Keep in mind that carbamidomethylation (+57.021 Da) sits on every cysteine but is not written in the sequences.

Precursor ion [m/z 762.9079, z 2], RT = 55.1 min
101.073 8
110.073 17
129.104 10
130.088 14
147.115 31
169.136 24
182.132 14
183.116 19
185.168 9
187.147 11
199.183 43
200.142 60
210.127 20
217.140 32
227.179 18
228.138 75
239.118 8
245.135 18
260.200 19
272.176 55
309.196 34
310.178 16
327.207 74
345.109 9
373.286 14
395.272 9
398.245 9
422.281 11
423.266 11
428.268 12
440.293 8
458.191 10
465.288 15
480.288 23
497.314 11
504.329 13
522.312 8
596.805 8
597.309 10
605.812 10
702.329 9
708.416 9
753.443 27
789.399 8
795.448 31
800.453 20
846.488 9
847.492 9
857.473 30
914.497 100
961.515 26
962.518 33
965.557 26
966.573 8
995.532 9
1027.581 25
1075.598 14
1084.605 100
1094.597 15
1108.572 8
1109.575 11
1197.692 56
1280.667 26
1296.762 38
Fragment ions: 522.31 is y4, 708.42 is y6 +SV, 795.45 is y7 +S, 965.56 is y9 +GL, 1094.60 is y10 +E, 1280.67 is y12 +GE, 245.14 is b2 +LM, 217.14 is a2
Assignment: LMGEEGLSSVFVTR (high)
Calculated mass: 1523.7654 Da; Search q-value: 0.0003; From protein: Quaternary amine transport ATP-binding protein (opuAA, A0A1D2KA31); Precursor neutral mass: 1523.801 Da; Stretches of unproven order: L1-M2, G3-E4, G6-L7, S9-V10, F11-R14
Another precursor seems to contribute: IITHPNFNGNTLDNDIMLIK, 3+, precursor 761.74. Ions: 147.12 is y1, 227.18 is b2, 260.20 is y2, 373.29 is y3, 465.29 is b4, 504.33 is y4, 846.49 is y7, 961.52 is y8, 1108.57 is b10

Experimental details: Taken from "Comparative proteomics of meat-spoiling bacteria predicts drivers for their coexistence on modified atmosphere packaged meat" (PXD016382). Five meat-spoiling bacteria (Brochothrix thermosphacta and four lactic acid bacteria of the genera Carnobacterium and Leuconostoc) were grown in a meat simulation medium under constant aeration with air, 100% N2, 30% CO2/70% O2 or 30% CO2/70% N2. The study asks how oxygen and carbon dioxide reshape each species' proteome, using label-free quantitative proteomics of exponential-phase cells from triplicate cultures. Experimental condition: material: bacterial cells; medium: meat simulation medium; time: exponential growth phase. Proteolysis was carried out with trypsin. Fragment spectra were generated by HCD and measured on Q Exactive HF-X.